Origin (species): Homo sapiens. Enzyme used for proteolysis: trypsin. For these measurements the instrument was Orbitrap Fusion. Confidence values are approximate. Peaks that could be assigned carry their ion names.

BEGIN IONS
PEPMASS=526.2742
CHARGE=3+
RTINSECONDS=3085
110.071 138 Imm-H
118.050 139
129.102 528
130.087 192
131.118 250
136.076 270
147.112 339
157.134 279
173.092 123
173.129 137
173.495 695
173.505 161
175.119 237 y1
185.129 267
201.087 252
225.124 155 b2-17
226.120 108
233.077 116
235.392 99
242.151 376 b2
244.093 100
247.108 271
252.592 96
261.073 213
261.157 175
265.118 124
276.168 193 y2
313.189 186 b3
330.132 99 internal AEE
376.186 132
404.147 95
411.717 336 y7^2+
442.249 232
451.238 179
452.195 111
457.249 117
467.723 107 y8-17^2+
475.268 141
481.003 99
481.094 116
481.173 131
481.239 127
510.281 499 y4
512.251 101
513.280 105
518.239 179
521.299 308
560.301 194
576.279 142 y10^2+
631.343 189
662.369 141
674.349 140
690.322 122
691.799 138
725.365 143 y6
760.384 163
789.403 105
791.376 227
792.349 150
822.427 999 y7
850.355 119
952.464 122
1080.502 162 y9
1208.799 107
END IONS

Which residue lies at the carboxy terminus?
Arginine [R].

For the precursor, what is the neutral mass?
Subtract 1.00728 from the m/z and multiply the result by 3: 1575.801 Da.

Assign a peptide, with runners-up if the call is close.
1. LQALAEEPSQPHTR	99%

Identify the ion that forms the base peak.
The peak at m/z 822.427 comes from y7, that is, the last 7 residues (PSQPHTR), charge 1+.

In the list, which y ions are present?
y1, y2, y4, y6, y7, y9 and y10.

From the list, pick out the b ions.
b2 and b3.

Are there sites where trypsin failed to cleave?
The peptide contains none.